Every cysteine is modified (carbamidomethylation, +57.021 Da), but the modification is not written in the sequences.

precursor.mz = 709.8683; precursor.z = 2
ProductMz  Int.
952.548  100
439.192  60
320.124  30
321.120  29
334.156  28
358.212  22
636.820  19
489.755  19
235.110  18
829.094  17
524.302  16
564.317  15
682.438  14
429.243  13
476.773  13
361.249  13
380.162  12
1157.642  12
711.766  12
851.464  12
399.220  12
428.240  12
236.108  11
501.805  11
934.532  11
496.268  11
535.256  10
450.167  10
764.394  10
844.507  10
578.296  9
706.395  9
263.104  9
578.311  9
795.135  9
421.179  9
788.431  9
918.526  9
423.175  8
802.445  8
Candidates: {"DFGFPLFAYTLK": "highly likely, 90%"}
Modified residues: none | Chemical formula: C72H99N13O17 | Protein's organism: Saccharomyces cerevisiae | Neutral mass: 1417.722 Da
Annotated peaks: 235.110 [a2]; 263.104 [b2]; 320.124 [b3]; 358.212 [int. FPL]; 361.249 [y3]; 476.773 [y8^2+]; 524.302 [y4]; 578.311 [y5-NH3]; 934.532 [y8-H2O]; 952.548 [y8]

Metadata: Organism(s): Saccharomyces cerevisiae. The sample: strain: BY4741; material: isolated vacuoles; genotype: vps35 deletion; time: stationary phase. Protein cleavage by trypsin. Instrument | timsTOF Pro.